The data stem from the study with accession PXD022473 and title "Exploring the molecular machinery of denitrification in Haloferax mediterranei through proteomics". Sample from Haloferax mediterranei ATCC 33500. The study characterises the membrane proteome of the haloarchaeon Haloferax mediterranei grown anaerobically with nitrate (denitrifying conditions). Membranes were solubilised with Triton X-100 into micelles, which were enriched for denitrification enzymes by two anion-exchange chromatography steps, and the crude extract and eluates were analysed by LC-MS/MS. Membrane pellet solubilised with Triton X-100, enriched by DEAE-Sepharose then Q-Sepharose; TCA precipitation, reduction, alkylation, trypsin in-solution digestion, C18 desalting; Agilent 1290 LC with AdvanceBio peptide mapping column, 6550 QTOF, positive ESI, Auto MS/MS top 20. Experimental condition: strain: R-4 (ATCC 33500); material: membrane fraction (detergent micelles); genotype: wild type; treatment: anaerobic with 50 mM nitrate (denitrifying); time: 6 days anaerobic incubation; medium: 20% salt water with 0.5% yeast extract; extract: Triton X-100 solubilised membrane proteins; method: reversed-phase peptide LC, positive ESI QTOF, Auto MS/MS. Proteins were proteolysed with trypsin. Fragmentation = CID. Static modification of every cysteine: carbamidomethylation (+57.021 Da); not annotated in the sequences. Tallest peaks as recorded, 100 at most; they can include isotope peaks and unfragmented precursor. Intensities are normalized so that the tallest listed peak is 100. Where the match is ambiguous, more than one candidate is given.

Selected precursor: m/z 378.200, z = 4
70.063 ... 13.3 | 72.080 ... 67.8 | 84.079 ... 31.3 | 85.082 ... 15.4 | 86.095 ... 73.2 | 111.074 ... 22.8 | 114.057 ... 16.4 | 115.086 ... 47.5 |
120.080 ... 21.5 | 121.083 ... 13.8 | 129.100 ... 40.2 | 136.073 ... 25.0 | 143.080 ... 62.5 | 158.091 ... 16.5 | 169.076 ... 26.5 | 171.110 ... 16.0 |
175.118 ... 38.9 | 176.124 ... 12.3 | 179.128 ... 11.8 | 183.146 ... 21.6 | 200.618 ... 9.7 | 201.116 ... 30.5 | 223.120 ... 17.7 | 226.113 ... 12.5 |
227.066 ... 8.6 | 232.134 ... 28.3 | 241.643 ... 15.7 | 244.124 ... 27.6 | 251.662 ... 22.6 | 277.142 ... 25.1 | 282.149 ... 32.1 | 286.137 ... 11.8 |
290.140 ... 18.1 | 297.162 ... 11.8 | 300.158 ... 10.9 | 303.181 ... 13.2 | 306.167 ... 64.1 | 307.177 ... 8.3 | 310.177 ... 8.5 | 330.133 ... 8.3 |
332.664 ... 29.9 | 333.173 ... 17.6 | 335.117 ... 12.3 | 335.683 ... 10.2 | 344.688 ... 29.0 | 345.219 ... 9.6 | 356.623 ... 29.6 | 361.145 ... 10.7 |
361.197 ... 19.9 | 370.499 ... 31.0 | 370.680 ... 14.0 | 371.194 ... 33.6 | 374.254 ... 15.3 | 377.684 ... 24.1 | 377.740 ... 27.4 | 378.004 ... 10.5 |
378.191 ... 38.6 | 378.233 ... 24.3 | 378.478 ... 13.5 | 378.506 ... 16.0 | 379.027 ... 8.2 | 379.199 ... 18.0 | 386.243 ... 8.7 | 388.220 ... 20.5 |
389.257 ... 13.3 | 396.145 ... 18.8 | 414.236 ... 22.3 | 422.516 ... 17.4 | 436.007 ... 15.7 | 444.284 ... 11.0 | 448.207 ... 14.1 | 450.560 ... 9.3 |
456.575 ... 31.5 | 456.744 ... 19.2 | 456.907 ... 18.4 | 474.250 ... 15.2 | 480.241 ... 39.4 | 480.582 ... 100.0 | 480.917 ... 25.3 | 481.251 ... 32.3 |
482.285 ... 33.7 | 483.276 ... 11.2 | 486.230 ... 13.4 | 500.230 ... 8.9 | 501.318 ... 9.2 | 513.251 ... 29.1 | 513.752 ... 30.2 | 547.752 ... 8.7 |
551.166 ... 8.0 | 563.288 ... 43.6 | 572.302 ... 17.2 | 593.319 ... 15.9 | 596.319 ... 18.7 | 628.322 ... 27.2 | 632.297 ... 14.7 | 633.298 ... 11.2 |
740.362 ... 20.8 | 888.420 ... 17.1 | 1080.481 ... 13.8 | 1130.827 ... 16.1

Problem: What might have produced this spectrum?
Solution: AADKVDAVEEHLGR
Confidence: 90%

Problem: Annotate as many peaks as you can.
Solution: 72.080 [imm(V)], 84.079 [imm(K-NH3)], 86.095 [imm(L/I)], 115.086 [a2], 143.080 [b2], 158.091 [y1-NH3], 175.118 [y1], 241.643 [y4++], 286.137 [int(VDA)], 297.162 [y5-H2O++], 306.167 [y5++], 345.219 [y3], 370.680 [y6++], 378.191 [precursor++++], 456.575 [y12+++], 456.907 [y12+++ isotope], 480.241 [y13+++], 482.285 [y4], 513.251 [y9++], 513.752 [y9++ isotope], 593.319 [y5-H2O], 740.362 [y6]

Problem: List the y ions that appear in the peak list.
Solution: y1, y3, y4, y5, y6, y9, y12 and y13.

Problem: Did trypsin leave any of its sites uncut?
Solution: Uncut after K4; total 1.

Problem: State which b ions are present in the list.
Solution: b2.

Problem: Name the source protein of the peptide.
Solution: MTH1187 family thiamine-binding protein (HFX_2598, I3R7R6), residues 84 to 97.